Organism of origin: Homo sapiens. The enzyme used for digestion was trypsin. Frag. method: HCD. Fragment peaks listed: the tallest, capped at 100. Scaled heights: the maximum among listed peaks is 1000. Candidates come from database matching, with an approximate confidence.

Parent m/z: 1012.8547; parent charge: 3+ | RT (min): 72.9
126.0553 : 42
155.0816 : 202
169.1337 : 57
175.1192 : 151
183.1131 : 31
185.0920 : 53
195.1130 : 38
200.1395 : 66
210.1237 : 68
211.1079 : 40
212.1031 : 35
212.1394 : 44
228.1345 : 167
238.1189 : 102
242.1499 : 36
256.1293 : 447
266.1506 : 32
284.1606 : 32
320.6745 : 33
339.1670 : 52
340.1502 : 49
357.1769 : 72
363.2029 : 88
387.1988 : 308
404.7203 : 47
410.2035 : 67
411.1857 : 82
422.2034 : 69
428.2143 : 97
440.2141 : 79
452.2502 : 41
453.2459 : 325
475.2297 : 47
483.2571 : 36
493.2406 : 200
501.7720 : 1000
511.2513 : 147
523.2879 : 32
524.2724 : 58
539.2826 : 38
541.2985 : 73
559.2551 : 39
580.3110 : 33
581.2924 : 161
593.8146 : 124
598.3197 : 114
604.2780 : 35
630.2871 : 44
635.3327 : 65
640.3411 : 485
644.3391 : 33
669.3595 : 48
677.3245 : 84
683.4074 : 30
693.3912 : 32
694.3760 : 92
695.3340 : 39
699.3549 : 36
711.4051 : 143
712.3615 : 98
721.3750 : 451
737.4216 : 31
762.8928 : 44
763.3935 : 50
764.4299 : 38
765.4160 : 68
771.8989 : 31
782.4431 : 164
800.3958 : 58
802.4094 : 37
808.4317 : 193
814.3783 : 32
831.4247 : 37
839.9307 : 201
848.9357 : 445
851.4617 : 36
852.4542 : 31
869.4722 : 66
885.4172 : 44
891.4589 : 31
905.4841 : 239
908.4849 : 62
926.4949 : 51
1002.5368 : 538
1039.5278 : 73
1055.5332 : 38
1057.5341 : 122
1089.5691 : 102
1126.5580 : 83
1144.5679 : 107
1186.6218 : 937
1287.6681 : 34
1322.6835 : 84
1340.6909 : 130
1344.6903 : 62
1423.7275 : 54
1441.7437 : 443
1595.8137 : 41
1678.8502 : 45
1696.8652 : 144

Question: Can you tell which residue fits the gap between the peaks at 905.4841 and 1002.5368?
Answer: The difference is 97.0527, which corresponds to proline (P), residue mass 97.0528.

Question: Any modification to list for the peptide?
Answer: No, none to report.

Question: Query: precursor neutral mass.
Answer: The expression (m/z − 1.00728) × 3 evaluates to 3035.542 Da.

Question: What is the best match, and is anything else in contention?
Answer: QVEALGLASGMSPVPGTPGTPSPPPAPGVPDR
Match confidence: 0.99

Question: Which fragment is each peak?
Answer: 155.0816 -> int(PG); 175.1192 -> y1; 185.0920 -> int(SP); 195.1130 -> int(PP); 200.1395 -> a2; 210.1237 -> b2-18; 211.1079 -> b2-17; 228.1345 -> b2; 238.1189 -> int(PGT-18); 242.1499 -> int(ALG); 256.1293 -> int(PGT); 266.1506 -> int(PPA); 284.1606 -> int(SPV); 320.6745 -> y6(2+); 339.1670 -> b3-18; 340.1502 -> b3-17; 357.1769 -> b3; 363.2029 -> int(PPPA); 387.1988 -> y3; 404.7203 -> y8(2+); 410.2035 -> b4-18; 411.1857 -> b4-17; 428.2143 -> b4; 440.2141 -> int(PGTPS); 452.2502 -> int(PVPGT); 453.2459 -> y9(2+); 501.7720 -> y10(2+); 511.2513 -> int(PGTPGT); 523.2879 -> b5-18; 524.2724 -> b5-17; 541.2985 -> b5; 580.3110 -> b6-18; 581.2924 -> b6-17; 593.8146 -> y12(2+); 598.3197 -> b6; 635.3327 -> y13-18(2+); 640.3411 -> y6; 644.3391 -> y13(2+); 683.4074 -> a7; 693.3912 -> b7-18; 694.3760 -> b7-17; 711.4051 -> b7; 721.3750 -> y15(2+); 762.8928 -> y16-18(2+); 763.3935 -> y16-17(2+); 764.4299 -> b8-18; 765.4160 -> b8-17; 771.8989 -> y16(2+); 782.4431 -> b8; 808.4317 -> y8; 839.9307 -> y18-18(2+); 848.9357 -> y18(2+); 851.4617 -> b9-18; 852.4542 -> b9-17; 869.4722 -> b9; 905.4841 -> y9; 908.4849 -> b10-18; 926.4949 -> b10; 1002.5368 -> y10; 1039.5278 -> b11-18; 1057.5341 -> b11; 1089.5691 -> y11; 1126.5580 -> b12-18; 1144.5679 -> b12; 1186.6218 -> y12; 1287.6681 -> y13; 1322.6835 -> b14-18; 1340.6909 -> b14; 1344.6903 -> y14; 1423.7275 -> y15-18; 1441.7437 -> y15; 1595.8137 -> b17; 1678.8502 -> y18-18; 1696.8652 -> y18

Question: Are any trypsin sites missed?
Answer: Zero missed sites.

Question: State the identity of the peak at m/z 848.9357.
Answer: Peak m/z 848.9357 -> y18(2+): the last 18 residues (PGTPGTPSPPPAPGVPDR), charge 2+.